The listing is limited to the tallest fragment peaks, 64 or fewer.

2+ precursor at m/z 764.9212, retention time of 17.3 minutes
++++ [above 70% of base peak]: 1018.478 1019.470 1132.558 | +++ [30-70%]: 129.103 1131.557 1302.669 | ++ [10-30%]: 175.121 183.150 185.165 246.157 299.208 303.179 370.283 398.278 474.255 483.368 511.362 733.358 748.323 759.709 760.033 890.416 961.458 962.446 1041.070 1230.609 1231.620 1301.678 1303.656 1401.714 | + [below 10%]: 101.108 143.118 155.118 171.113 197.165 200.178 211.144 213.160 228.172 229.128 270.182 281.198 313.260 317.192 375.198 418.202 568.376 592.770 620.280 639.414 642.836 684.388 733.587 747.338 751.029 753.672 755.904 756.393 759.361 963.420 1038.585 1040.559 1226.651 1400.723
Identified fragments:
175.121 → y_1 +R
246.157 → y_2 +A
303.179 → y_3 +G
418.202 → y_4 +D
620.280 → y_6 +AM
890.416 → y_9 +GNV
961.458 → y_10 +A
1018.478 → y_11 +G
1131.557 → y_12 +L
1230.609 → y_13 +V
1301.678 → y_14 +A
1400.723 → y_15 +V
228.172 → b_2 +KV
299.208 → b_3 +A
398.278 → b_4 +V
511.362 → b_5 +L
568.376 → b_6 +G
639.414 → b_7 +A
1226.651 → b_13
229.128 → y_2-NH3
211.144 → b_2-NH3
281.198 → b_3-H2O
101.108 → a_1
200.178 → a_2
370.283 → a_4
483.368 → a_5
755.904 → precursor-H2O(2+)
756.393 → precursor-NH3(2+)
270.182 → int. VAV
Potential peptides:
1. KVAVLGAGNVAMDGAR | high
Chemical formula: C64H113N21O20S
Calculated monoisotopic mass: 1527.8191 Da
Bond coverage: 12 of 15
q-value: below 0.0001
Source protein: Ferredoxin-NADP+ reductase (DEACI_2509, A0A8S0VXP4)
Taxon: Acididesulfobacillus acetoxydans
Measured neutral mass: 1527.828 Da
Residues whose order the peaks leave open: G8-V10, A11-M12

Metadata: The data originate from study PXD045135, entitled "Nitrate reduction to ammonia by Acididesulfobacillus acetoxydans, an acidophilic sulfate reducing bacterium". The biological material was derived from Acididesulfobacillus acetoxydans. Digest: trypsin. Instrument used: Orbitrap Exploris 480. Fragmentation used: HCD.